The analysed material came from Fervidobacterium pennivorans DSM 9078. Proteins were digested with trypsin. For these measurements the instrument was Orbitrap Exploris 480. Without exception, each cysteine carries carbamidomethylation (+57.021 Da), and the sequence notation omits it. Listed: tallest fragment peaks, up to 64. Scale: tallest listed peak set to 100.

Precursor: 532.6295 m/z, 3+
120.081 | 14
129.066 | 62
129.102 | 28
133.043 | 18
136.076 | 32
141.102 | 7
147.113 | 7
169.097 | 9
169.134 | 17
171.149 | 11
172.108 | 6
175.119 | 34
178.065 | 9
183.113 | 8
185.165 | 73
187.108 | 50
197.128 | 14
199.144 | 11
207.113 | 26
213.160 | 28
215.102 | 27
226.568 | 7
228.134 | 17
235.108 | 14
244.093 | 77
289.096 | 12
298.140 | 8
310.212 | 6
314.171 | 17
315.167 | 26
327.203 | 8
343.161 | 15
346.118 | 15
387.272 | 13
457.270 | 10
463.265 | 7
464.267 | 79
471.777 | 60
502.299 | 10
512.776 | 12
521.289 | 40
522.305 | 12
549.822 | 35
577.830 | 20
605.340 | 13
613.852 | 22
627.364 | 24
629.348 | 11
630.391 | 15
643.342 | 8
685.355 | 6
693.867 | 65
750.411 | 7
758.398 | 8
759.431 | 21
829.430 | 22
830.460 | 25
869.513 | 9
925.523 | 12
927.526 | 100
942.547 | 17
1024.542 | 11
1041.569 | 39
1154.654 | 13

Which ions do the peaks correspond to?
| m/z | ion |
|---|---|
| 175.12 | y1 +R |
| 387.27 | y3 +LV |
| 502.30 | y4 +D |
| 630.39 | y5 +K |
| 759.43 | y6 +E |
| 927.53 | y8 +PA |
| 464.27 | y8++ |
| 1041.57 | y9 +N |
| 521.29 | y9++ |
| 1154.65 | y10 +I |
| 577.83 | y10++ |
| 627.36 | y11++ +V |
| 129.07 | b2 +GA |
| 244.09 | b3 +D |
| 343.16 | b4 +V |
| 1024.54 | y9-NH3 |
| 512.78 | y9-NH3++ |
| 315.17 | a4 |
| 141.10 | PA-CO internal |
| 169.10 | PA internal |
| 171.15 | VV-CO internal |
| 185.17 | VI-CO internal |
| 187.11 | DV-CO internal |
| 199.14 | VV internal |
| 213.16 | VI internal |
| 215.10 | DV internal |
| 228.13 | IN internal |
| 298.14 | PAE internal |
| 314.17 | DVV internal |
| 327.20 | VIN internal |

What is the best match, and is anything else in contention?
{"GADVVINPAEKDLVR": "very high"}

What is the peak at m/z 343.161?
The peak at m/z 343.161 is the ion b4, which here means the first 4 residues (GADV), charge 1+.

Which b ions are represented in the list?
b2, b3 and b4.